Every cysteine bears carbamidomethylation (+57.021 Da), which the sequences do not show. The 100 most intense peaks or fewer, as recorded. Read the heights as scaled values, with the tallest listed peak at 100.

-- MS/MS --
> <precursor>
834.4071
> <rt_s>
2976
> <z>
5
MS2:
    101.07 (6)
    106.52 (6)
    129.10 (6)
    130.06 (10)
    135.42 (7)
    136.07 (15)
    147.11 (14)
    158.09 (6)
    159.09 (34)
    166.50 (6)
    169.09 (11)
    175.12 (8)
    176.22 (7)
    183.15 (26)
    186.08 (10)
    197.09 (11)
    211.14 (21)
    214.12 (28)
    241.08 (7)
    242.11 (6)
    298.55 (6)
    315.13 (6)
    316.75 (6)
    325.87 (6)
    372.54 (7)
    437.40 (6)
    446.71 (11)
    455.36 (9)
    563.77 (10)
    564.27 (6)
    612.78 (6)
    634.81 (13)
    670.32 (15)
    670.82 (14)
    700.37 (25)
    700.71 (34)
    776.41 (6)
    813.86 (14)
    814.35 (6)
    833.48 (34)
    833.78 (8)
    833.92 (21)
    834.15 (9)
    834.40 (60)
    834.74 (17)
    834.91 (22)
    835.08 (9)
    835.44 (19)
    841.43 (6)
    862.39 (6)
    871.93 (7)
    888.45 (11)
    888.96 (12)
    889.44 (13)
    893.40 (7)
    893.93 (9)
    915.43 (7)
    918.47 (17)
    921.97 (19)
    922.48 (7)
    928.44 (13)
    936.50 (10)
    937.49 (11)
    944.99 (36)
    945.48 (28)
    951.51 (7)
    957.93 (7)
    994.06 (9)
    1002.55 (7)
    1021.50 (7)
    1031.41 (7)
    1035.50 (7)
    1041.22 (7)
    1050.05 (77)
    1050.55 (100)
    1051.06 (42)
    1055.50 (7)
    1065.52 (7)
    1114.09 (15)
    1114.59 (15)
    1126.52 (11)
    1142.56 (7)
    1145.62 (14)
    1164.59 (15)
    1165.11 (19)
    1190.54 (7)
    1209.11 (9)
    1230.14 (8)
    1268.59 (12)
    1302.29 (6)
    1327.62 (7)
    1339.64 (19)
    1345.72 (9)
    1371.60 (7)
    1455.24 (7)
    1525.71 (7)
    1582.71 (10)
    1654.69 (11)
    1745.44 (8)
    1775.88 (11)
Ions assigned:
101.07 → immonium Q
129.10 → y1-H2O+
136.07 → immonium Y
147.11 → y1+
158.09 → int GQ-CO
159.09 → immonium W
169.09 → int AP
183.15 → int PI-CO
186.08 → int GQ
197.09 → b2-NH3+
211.14 → int PI
214.12 → b2+
315.13 → int GQE
634.81 → b11++
670.32 → b12++
670.82 → b12++ iso1
700.37 → y18+++
700.71 → y18+++ iso1
888.45 → y15++
888.96 → y15++ iso1
918.47 → y7+
936.50 → y16-NH3++
944.99 → y16++
1021.50 → y27+++
1050.05 → y18++
1050.55 → y18++ iso1
1051.06 → y18++ iso2
1114.09 → y20++
1114.59 → y20++ iso1
1145.62 → y9+
1164.59 → y21++
1268.59 → b11+
1339.64 → b12+
1345.72 → y11+
1525.71 → b13+
1582.71 → b14+
1775.88 → y15+
Top candidate: VNPSQTHNNLYAWGQETGAPILTDDVSLQVFMDHLKK picked at isotope +1
Confidence: favoured, 65%
Other contenders: VNPSQTHNNLYAWGQ(deam)ETGAPILTDDVSLQVFMDHLKK - outside chance, 25%
Source protein: Protein transport protein Sec23B (SEC23B, Q15437) | Residues: 724-760 | Organism: Homo sapiens

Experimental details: Source species: Homo sapiens. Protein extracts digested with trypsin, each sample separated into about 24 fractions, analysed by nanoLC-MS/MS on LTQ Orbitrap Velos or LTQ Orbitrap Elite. The proteins were cleaved with trypsin. Fragmentation by HCD.